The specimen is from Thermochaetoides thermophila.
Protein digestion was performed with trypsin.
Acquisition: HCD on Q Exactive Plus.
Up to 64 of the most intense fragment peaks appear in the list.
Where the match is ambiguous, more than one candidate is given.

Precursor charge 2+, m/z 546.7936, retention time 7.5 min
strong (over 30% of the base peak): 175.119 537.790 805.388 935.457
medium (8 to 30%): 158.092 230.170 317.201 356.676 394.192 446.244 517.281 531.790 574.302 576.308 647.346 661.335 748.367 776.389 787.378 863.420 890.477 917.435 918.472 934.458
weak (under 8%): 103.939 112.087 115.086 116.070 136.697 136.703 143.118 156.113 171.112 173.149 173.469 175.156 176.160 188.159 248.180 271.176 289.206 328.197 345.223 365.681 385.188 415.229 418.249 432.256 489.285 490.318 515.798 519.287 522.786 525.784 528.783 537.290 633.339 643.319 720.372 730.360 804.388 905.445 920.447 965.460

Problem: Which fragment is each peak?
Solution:
112.09 → imm. R-NH3
143.12 → int. GI-CO
158.09 → y1-NH3
171.11 → int. GI
175.12 → y1
230.17 → whole tag
271.18 → y2-NH3
289.21 → a1
317.20 → b1
328.20 → y3-NH3
345.22 → y3
415.23 → y4-NH3
418.25 → a2
432.26 → y4
446.24 → b2
489.29 → a3
517.28 → b3
519.29 → y5
537.79 → p-H2O++
574.30 → b4
576.31 → y6
633.34 → a5
643.32 → b5-H2O
647.35 → y7
661.34 → b5
720.37 → a6
730.36 → b6-H2O
748.37 → b6
776.39 → y8
787.38 → b7-H2O
805.39 → b7
890.48 → a8
918.47 → b8

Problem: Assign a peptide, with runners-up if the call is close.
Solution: [TMT6plex]-SEAGSSGIR, probability 99%

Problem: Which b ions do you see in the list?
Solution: b1, b2, b3, b4, b5, b6, b7 and b8.

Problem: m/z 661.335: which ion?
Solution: m/z 661.335 is b5: the first 5 residues (SEAGS), charge 1+.

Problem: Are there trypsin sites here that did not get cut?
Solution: It has none.